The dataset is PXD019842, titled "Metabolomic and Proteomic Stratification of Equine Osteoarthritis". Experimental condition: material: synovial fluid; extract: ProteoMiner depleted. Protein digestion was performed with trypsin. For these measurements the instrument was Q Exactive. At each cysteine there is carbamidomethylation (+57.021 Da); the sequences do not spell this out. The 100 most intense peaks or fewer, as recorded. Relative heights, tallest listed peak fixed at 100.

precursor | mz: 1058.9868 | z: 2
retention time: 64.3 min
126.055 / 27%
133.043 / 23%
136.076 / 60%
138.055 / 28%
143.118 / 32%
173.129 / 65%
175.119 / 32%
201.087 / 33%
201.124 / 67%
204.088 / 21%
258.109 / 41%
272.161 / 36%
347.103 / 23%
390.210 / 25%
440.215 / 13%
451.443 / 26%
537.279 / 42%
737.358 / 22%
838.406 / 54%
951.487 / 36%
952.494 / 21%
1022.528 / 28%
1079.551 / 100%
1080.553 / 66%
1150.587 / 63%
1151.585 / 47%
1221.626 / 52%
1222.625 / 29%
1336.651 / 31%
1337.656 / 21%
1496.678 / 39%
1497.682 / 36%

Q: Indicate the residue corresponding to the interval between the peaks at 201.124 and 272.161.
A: Gap 71.037: alanine (A), residue mass 71.037.

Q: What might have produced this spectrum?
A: SLAEGYCDAAGALTAEFSQR
Confidence in the match: secure

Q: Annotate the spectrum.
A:
1079.551	y10
201.124	b2
1080.553	y10 M+1
173.129	a2
1150.587	y11
136.076	immonium Y
838.406	y7
1221.626	y12
1151.585	y11 M+1
537.279	y4
258.109	int. AEG
1496.678	y14
1497.682	y14 M+1
951.487	y8
272.161	b3
201.087	int. AE
175.119	y1
1336.651	y13
1222.625	y12 M+1
1022.528	y9
390.210	y3
347.103	int. CDA
133.043	immonium C(cam)
737.358	y6
1337.656	y13 M+1
952.494	y8 M+1
440.215	b5-H2O

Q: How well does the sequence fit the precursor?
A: The theoretical value, m/z 1058.9838, yields a relative error of +2.8 ppm.

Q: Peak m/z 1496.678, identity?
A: The peak at m/z 1496.678 is y14: the last 14 residues (CDAAGALTAEFSQR), charge 1+.